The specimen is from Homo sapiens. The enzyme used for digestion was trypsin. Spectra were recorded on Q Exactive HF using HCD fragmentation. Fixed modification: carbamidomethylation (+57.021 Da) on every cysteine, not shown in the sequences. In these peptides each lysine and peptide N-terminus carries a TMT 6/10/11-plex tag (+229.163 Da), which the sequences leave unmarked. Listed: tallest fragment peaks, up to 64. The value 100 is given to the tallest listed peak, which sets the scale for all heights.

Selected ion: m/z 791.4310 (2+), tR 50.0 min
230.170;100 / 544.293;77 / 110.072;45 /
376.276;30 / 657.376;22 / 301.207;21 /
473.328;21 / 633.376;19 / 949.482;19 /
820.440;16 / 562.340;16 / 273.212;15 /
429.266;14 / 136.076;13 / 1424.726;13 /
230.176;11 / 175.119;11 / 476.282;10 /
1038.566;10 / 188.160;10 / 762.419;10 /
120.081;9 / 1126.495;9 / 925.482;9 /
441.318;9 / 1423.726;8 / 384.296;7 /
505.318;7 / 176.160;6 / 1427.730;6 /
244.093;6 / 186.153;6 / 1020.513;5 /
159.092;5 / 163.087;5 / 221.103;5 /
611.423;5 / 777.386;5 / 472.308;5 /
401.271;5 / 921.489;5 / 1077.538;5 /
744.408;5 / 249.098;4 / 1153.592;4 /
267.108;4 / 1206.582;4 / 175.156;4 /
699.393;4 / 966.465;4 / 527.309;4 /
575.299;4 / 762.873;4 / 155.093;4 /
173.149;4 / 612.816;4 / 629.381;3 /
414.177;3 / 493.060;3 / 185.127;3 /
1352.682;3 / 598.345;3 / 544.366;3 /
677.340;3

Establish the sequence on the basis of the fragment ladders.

Precursor m/z 791.4310, charge 2+, neutral mass 1580.847 Da.

Take water plus a proton (19.018) as the start and read the y series from the C-terminus:
y1 376.276: +357.258 = K(+229.16)
y2 505.318: +129.042 = E
y3 562.340: +57.022 = G
y4 633.376: +71.036 = A
y5 762.419: +129.043 = E
y6 925.482: +163.063 = Y
y7 1038.566: +113.084 = L/I
y8 1153.592: +115.026 = D
Mass difference, last y ion to MH+: 428.26 = a gap, perhaps A + Q, after taking off the terminal +229.16

From a start of one proton (1.007), the b ions read from the N-terminal end:
b1 301.207: +300.200 = A with the terminal +229.16
b2 429.266: +128.059 = Q
b3 544.293: +115.027 = D
b4 657.376: +113.083 = L/I
b5 820.440: +163.064 = Y
b6 949.482: +129.042 = E
b7 1020.513: +71.031 = A
b8 1077.538: +57.025 = G
b9 1206.582: +129.044 = E
Remainder from the last b ion to MH+ minus water: 357.26 = K(+229.16)

This spectrum was matched to AQDLYEAGEK, which has a computed mass of 1580.845 Da. The mass differences alone cannot distinguish L from I.

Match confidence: very high, 99%
Peak annotations:
136.08 → Y immonium
230.17 → whole tag
244.09 → int(QD)
273.21 → a1
301.21 → b1
376.28 → y1
401.27 → a2
429.27 → b2
505.32 → y2
544.29 → b3
562.34 → y3
629.38 → a4
633.38 → y4
657.38 → b4
744.41 → y5-H2O
762.42 → y5
820.44 → b5
921.49 → a6
925.48 → y6
949.48 → b6
1020.51 → b7
1038.57 → y7
1077.54 → b8
1153.59 → y8
1206.58 → b9